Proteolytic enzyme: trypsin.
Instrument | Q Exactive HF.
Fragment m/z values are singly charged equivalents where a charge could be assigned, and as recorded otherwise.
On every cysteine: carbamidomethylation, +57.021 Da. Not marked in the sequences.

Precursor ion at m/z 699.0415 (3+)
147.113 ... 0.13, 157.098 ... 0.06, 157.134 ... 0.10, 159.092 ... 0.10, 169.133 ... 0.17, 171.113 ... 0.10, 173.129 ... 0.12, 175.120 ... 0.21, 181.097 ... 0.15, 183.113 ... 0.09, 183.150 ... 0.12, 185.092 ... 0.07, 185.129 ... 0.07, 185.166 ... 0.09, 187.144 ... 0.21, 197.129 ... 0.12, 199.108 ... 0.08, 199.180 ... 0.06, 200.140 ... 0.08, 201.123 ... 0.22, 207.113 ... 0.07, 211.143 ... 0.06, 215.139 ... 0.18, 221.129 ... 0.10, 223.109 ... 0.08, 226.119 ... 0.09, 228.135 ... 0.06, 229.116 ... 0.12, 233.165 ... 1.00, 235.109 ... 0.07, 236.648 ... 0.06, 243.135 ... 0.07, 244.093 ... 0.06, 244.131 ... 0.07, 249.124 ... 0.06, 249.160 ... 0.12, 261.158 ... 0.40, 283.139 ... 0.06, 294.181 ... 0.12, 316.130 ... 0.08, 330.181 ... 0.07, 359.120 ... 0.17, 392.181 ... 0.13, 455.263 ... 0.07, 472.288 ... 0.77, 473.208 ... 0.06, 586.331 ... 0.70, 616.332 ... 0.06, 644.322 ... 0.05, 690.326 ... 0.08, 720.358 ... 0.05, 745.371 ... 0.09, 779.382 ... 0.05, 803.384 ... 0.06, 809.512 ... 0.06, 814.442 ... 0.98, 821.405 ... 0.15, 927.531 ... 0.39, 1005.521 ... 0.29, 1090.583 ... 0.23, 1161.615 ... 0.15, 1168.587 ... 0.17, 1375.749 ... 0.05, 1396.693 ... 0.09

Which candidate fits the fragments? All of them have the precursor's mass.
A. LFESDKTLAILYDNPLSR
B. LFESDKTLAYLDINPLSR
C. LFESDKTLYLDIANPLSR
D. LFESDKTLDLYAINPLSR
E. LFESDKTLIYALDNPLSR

B; LFESDKTLAYLDINPLSR.

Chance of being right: 0.99
Matched peaks: 157.134 = LA-CO internal | 173.129 = LS-CO internal | 175.120 = y1 | 183.113 = LS-H2O internal | 183.150 = PL-CO internal | 185.129 = LA internal | 187.144 = TL-CO internal | 197.129 = TL-H2O internal | 201.123 = LS internal | 207.113 = AY-CO internal | 211.143 = PL internal | 215.139 = TL internal | 228.135 = y4-NH3++ | 229.116 = LD internal | 233.165 = a2 | 235.109 = AY internal | 236.648 = y4++ | 244.131 = DK internal | 261.158 = b2 | 392.181 = YLD internal | 455.263 = y4-NH3 | 472.288 = y4 | 586.331 = y5 | 690.326 = b12-NH3++ | 720.358 = b6 | 803.384 = b7-H2O | 814.442 = y7 | 821.405 = b7 | 927.531 = y8 | 1005.521 = b9 | 1090.583 = y9 | 1161.615 = y10 | 1168.587 = b10 | 1375.749 = y12 | 1396.693 = b12